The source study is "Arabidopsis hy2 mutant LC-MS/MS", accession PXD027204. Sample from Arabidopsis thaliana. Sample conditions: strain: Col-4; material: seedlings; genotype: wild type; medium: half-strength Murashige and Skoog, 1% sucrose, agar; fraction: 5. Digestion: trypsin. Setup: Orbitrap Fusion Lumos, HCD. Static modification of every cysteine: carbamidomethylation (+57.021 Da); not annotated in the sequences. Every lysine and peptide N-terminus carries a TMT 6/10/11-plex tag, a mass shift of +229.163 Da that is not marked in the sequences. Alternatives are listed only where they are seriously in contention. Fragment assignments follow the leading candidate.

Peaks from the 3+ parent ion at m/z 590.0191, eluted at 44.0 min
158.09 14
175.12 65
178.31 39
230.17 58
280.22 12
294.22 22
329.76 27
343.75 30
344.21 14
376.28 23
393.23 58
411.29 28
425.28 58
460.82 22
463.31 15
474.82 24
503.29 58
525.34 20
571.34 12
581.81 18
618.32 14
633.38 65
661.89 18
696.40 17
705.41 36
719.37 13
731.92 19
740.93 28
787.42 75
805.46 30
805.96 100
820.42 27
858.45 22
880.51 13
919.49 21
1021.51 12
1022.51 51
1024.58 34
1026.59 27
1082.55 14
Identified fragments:
| m/z | ion |
|---|---|
| 175.12 | y1 +R |
| 503.29 | y5 |
| 618.32 | y6 +D |
| 719.37 | y7 +T |
| 820.42 | y8 +T |
| 919.49 | y9 +V |
| 1082.55 | y10 +Y |
| 294.22 | b1(2+) +K |
| 343.75 | b2(2+) +V |
| 425.28 | b3(2+) +Y |
| 474.82 | b4(2+) +V |
| 525.34 | b5(2+) +T |
| 633.38 | b7(2+) +TD |
| 661.89 | b8(2+) +G |
| 705.41 | b9(2+) +S |
| 740.93 | b10(2+) +A |
| 158.09 | y1-17 |
| 696.40 | b9-18(2+) |
| 731.92 | b10-18(2+) |
| 230.17 | tag ion |
What it could be:
1) KVYVTTDGSAIR (confidence 99%)
Molecular formula: C73[13C]8H136N18[15N]2O23 | Matched intensity: 50% | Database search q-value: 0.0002 | Measured neutral mass: 1767.035 Da
Probable second peptide in the scan: NLNTDAFR [z=2] - y3 393.23, b3 571.34, b5 787.42, b6 858.45